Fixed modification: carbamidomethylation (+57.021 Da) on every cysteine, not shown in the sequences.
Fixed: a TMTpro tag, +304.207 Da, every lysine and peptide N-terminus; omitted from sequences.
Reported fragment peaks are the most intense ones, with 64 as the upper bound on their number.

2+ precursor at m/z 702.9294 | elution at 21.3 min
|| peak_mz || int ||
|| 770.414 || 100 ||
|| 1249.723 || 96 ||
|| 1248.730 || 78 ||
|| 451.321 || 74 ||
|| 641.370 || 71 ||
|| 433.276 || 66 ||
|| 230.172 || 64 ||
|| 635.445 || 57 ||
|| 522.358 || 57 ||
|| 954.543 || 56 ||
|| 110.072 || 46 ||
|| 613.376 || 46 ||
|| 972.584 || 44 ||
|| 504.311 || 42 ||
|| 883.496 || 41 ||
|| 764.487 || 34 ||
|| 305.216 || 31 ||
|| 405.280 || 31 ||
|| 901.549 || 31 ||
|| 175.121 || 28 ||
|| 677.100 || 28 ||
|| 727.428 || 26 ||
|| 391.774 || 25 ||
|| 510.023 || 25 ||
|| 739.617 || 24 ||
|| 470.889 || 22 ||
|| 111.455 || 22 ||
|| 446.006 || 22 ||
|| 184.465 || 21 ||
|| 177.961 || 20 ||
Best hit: QAHELAK (0.99)
Chemical formula: C50[13C]14H107N13[15N]4O17 | Precursor mass error: +4.3 ppm | Intensity explained: 62% | Cleavages seen: 6 of 6 | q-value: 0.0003 | Protein match: GTPase NRas (Nras, P08556) | Protein's organism: Mus musculus | Neutral mass: 1403.844 Da | Order not shown by the fragments: none
Marked peaks: [(770.414, "b4"), (451.321, "y1"), (641.370, "b3"), (433.276, "b1"), (635.445, "y3"), (522.358, "y2"), (954.543, "b6"), (110.072, "immonium H"), (613.376, "a3"), (972.584, "y6"), (504.311, "b2"), (883.496, "b5"), (764.487, "y4"), (305.216, "intact tag"), (405.280, "a1"), (901.549, "y5")]

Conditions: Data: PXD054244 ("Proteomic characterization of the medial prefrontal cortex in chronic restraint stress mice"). Species sampled: Mus musculus. Chronic restraint stress was used to model depression in mice, and proteins of the medial prefrontal cortex were compared between stressed and control mice by TMT-labelled quantitative proteomics. Differential proteins were analysed for functional enrichment, pointing to synaptic function, autophagy and Wnt2b/beta-catenin signalling. Conditions of this sample: material: medial prefrontal cortex. The digest was prepared with trypsin. Instrument used: Orbitrap Fusion Lumos.